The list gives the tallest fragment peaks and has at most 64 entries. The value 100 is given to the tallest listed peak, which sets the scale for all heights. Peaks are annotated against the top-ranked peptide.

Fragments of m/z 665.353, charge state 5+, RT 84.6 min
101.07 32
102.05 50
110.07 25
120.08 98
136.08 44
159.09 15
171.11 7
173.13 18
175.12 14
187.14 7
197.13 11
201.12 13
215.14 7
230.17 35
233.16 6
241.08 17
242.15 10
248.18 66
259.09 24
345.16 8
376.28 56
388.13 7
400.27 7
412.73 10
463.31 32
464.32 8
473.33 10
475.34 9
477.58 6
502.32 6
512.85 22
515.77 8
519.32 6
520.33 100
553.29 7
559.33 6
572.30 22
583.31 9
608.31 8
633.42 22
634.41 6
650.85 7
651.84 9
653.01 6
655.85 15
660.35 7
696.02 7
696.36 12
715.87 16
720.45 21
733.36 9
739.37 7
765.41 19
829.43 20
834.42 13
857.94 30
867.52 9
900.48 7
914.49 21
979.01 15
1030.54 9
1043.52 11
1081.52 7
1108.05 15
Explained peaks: [(376.28, "y1 +K[TMT6plex]"), (463.31, "y2 +S"), (520.33, "y3 +G"), (633.42, "y4 +L"), (720.45, "y5 +S"), (867.52, "y6 +F"), (583.31, "b3 +[TMT6plex]-SHE"), (412.73, "b5^2 +LQ"), (651.84, "b9^2"), (715.87, "b10^2 +Q"), (477.58, "b10^3"), (765.41, "b11^2 +V"), (829.43, "b12^2 +Q"), (553.29, "b12^3"), (857.94, "b13^2 +G"), (572.30, "b13^3"), (914.49, "b14^2 +L"), (979.01, "b15^2 +E"), (653.01, "b15^3"), (1043.52, "b16^2 +E"), (696.02, "b16^3"), (1108.05, "b17^2 +E"), (502.32, "y3-H2O"), (171.11, "int GL"), (173.13, "int SL-CO"), (201.12, "int SL"), (241.08, "int EE-H2O"), (242.15, "int LQ"), (259.09, "int EE"), (388.13, "int EEE"), (101.07, "Imm-Q"), (102.05, "Imm-E"), (110.07, "Imm-H"), (120.08, "Imm-F"), (230.17, "tag ion")]
Putative peptide: [TMT6plex]-SHELQLNNHQVQGLEEELQFSLGSK[TMT6plex]
Reliability: 99%
Mods: a TMT 6/10/11-plex tag on the N-terminus and a TMT 6/10/11-plex tag on K25
Chemical formula: C139[13C]8H234N38[15N]2O47
Calculated mass: 3321.7359 Da
Share of listed intensity explained: 69%
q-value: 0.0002

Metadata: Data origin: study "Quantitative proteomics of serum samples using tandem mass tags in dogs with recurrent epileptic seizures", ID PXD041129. The sample comes from Canis lupus. Sample details: material: serum. The protease used was trypsin. Measured on Q Exactive.